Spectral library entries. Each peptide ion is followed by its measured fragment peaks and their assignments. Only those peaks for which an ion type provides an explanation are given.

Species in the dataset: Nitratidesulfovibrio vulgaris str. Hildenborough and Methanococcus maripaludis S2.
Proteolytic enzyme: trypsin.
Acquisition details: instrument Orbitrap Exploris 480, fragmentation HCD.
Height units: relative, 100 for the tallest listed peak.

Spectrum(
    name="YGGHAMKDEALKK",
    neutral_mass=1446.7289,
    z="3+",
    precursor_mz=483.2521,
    mz_array=np.array([110.07, 129.10, 130.09, 136.08, 147.11, 193.10, 221.09, 242.19, 252.11, 257.20, 275.21, 285.69, 316.12, 323.15, 373.17, 387.18, 388.29, 390.88, 409.89, 415.17, 416.25, 422.18, 428.90, 430.69, 459.33, 477.25, 477.58, 486.21, 495.21, 530.73, 585.82, 588.37, 614.33, 617.25, 633.84, 642.84, 703.40, 831.50, 962.54, 1033.58, 1060.46]),
    intensity_array=np.array([8, 69, 13, 100, 18, 3, 7, 5, 4, 3, 9, 3, 4, 8, 3, 6, 4, 3, 3, 4, 3, 5, 7, 6, 10, 12, 17, 9, 3, 6, 10, 7, 16, 9, 9, 76, 14, 6, 6, 7, 3]),
    assignment=["imm H", "y1-H2O", "y1-NH3", "imm Y", "y1", "a2", "b2", "LK internal", "GGH internal", "y2-H2O", "y2", "y5-H2O²⁺", "DEA internal", "GGHA internal", "b7²⁺", "a4", "y3", "y10³⁺", "y11³⁺", "b4", "y7²⁺", "b8-NH3²⁺", "y12³⁺", "b8²⁺", "y4", "precursor-H2O³⁺", "precursor-NH3³⁺", "b5", "b9²⁺", "b10²⁺", "y10²⁺", "y5", "y11²⁺", "b6", "y12-H2O²⁺", "y12²⁺", "y6", "y7", "y8", "y9", "b10"]
)
Probability correct: 99%

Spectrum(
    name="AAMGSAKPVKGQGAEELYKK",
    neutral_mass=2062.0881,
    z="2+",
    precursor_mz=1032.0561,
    mz_array=np.array([104.05, 129.10, 200.14, 275.21, 292.17, 331.14, 347.14, 400.17, 418.18, 438.27, 461.22, 471.20, 489.21, 551.36, 617.31, 680.40, 723.90, 756.88, 787.95, 813.43, 823.47, 866.99, 885.96, 894.95, 937.50, 941.53, 959.00, 961.02, 996.54, 998.55, 1023.05, 1122.59, 1126.60, 1250.67, 1383.71, 1428.79, 1446.80, 1512.76, 1574.89, 1625.84, 1788.89]),
    intensity_array=np.array([4, 27, 6, 18, 7, 4, 5, 7, 11, 17, 6, 26, 22, 12, 18, 7, 4, 7, 18, 33, 6, 6, 5, 23, 7, 13, 51, 10, 4, 4, 42, 25, 8, 12, 7, 4, 100, 10, 5, 11, 8]),
    assignment=["imm M", "y1-H2O", "AK internal", "y2", "YK internal", "b4", "AMGS internal", "b5-H2O", "b5", "y3", "a6", "b6-H2O", "b6", "y4", "b7", "y5", "y13²⁺", "b16²⁺", "y14²⁺", "b9", "y15²⁺", "y16²⁺", "b18-H2O²⁺", "b18²⁺", "y8", "b10", "b19²⁺", "y18²⁺", "y19²⁺", "b11", "precursor-H2O²⁺", "y10", "b12", "y11", "b15", "y13-H2O", "y13", "b16", "y14", "b17", "b18"]
)
Probability correct: 99%

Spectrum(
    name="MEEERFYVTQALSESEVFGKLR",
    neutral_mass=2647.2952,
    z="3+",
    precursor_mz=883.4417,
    mz_array=np.array([101.07, 104.05, 136.08, 175.12, 217.08, 230.11, 233.10, 261.09, 301.15, 468.27, 473.32, 493.21, 542.74, 576.31, 584.26, 584.76, 593.27, 620.39, 632.85, 648.29, 657.30, 657.80, 683.81, 692.82, 693.32, 719.46, 822.35, 848.51, 877.77, 935.53, 985.41, 1056.49, 1064.58, 1084.48, 1133.61, 1151.61, 1167.52, 1168.51, 1185.53, 1264.70, 1313.60, 1335.72, 1384.63, 1385.63, 1497.71, 1498.71]),
    intensity_array=np.array([19, 10, 12, 11, 8, 19, 7, 11, 14, 11, 22, 9, 12, 18, 17, 18, 15, 45, 12, 18, 21, 30, 10, 32, 41, 28, 7, 24, 16, 52, 21, 8, 32, 44, 8, 100, 10, 8, 21, 30, 14, 18, 24, 29, 8, 11]),
    assignment=["imm Q", "imm M", "imm Y", "y1", "SE internal", "TQ internal", "a2", "b2", "TQA internal", "y8²⁺", "y4", "b7²⁺", "b8²⁺", "y10²⁺", "b9-H2O²⁺", "b9-H2O²⁺ M+1", "b9²⁺", "y5", "y11²⁺", "b10-H2O²⁺", "b10²⁺", "b10²⁺ M+1", "b11-H2O²⁺", "b11²⁺", "b11²⁺ M+1", "y6", "b6", "y7", "precursor-NH3³⁺", "y8", "b7", "a8", "y9", "b8", "y10-H2O", "y10", "b9-H2O", "b9-NH3", "b9", "y11", "b10", "y12", "b11", "b11 M+1", "b12", "b12 M+1"]
)
Probability correct: 99%

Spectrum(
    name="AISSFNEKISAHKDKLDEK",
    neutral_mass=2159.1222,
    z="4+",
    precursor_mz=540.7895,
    mz_array=np.array([110.07, 120.08, 129.10, 130.09, 147.08, 147.11, 157.13, 175.07, 185.13, 258.15, 276.16, 552.29, 585.81, 601.32, 630.33, 632.36, 642.35, 659.34, 706.40, 747.38, 770.93, 819.44, 827.95, 875.49, 892.97, 901.48]),
    intensity_array=np.array([6, 14, 28, 7, 6, 17, 88, 6, 19, 18, 22, 5, 5, 18, 14, 6, 7, 100, 8, 10, 7, 7, 17, 8, 5, 11]),
    assignment=["imm H", "imm F", "y1-H2O", "y1-NH3", "SS-CO internal", "y1", "a2", "SS internal", "b2", "y2-H2O", "y2", "y14³⁺", "y10²⁺", "y15³⁺", "y16³⁺", "y5", "y11²⁺", "y17³⁺", "y12²⁺", "y6", "y13²⁺", "y14-NH3²⁺", "y14²⁺", "y7", "y15-NH3²⁺", "y15²⁺"]
)
Probability correct: 99%

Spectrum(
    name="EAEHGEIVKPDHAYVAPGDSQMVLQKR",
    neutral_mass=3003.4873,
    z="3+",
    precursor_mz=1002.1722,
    mz_array=np.array([110.07, 175.12, 421.18, 449.18, 467.19, 524.21, 544.36, 629.83, 653.25, 665.35, 671.82, 698.34, 707.35, 766.34, 779.87, 788.88, 789.37, 829.40, 838.41, 838.91, 864.93, 865.42, 873.93, 874.43, 900.47, 900.97, 989.55, 990.55, 993.50, 996.50, 1258.66, 1269.66, 1329.70, 1428.76, 1429.77]),
    intensity_array=np.array([13, 10, 8, 8, 16, 9, 7, 33, 13, 12, 9, 8, 15, 18, 15, 25, 34, 16, 34, 52, 18, 51, 47, 79, 9, 11, 13, 13, 8, 69, 100, 7, 36, 10, 11]),
    assignment=["imm H", "y1", "PDHA internal", "b4-H2O", "b4", "b5", "y4", "y11²⁺", "b6", "y12²⁺", "b12²⁺", "b13-H2O²⁺", "b13²⁺", "b7", "b14-H2O²⁺", "b14²⁺", "b14²⁺ M+1", "b15-H2O²⁺", "b15²⁺", "b15²⁺ M+1", "b16-H2O²⁺", "b8", "b16²⁺", "b16²⁺ M+1", "y16²⁺", "y16²⁺ M+1", "y8", "y8 M+1", "b9", "precursor-NH3³⁺", "y11", "y23²⁺", "y12", "y13", "y13 M+1"]
)
Probability correct: 99%